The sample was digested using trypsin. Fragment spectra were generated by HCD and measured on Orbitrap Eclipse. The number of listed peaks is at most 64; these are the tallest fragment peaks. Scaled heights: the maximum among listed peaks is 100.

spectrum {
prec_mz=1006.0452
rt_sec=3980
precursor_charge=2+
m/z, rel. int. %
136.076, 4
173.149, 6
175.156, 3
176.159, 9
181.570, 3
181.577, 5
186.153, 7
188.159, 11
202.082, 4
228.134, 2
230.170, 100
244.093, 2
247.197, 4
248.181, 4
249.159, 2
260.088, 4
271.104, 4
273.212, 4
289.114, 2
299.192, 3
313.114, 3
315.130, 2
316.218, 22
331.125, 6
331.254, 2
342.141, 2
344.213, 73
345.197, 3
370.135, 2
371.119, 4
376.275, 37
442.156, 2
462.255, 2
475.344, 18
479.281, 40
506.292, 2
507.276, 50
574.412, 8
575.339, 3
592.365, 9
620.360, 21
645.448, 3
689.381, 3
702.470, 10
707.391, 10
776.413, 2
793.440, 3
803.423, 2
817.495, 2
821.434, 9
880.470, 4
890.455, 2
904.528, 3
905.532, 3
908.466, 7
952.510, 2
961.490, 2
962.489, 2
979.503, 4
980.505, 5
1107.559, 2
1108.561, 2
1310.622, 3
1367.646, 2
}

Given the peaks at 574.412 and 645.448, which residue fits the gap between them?
The separation is 71.036, consistent with alanine (A) at residue mass 71.037.

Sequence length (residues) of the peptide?
A total of 15 residues.

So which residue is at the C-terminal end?
Lysine, K.

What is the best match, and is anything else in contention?
[+229.1629]-NYISNSAQSN[+0.9840]GAVVK[+229.1629]
Posterior probability: 99%

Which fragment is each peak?
376.275: y1; 475.344: y2; 574.412: y3; 645.448: y4; 702.470: y5; 817.495: y6; 904.528: y7; 344.213: b1; 507.276: b2; 620.360: b3; 707.391: b4; 821.434: b5; 908.466: b6; 979.503: b7; 1107.559: b8; 689.381: b4-H2O; 803.423: b5-H2O; 890.455: b6-H2O; 961.490: b7-H2O; 316.218: a1; 479.281: a2; 592.365: a3; 793.440: a5; 880.470: a6; 202.082: internal SN; 228.134: internal GAV; 244.093: internal N[+0.9840]GA; 260.088: internal SN[+0.9840]G; 271.104: internal SNS-H2O; 289.114: internal SNS; 313.114: internal QSN[+0.9840]-H2O; 331.125: internal QSN[+0.9840]; 136.076: imm(Y); 230.170: cleaved tag; 905.532: y7 13C; 962.489: b7-H2O 13C; 980.505: b7 13C; 1108.561: b8 13C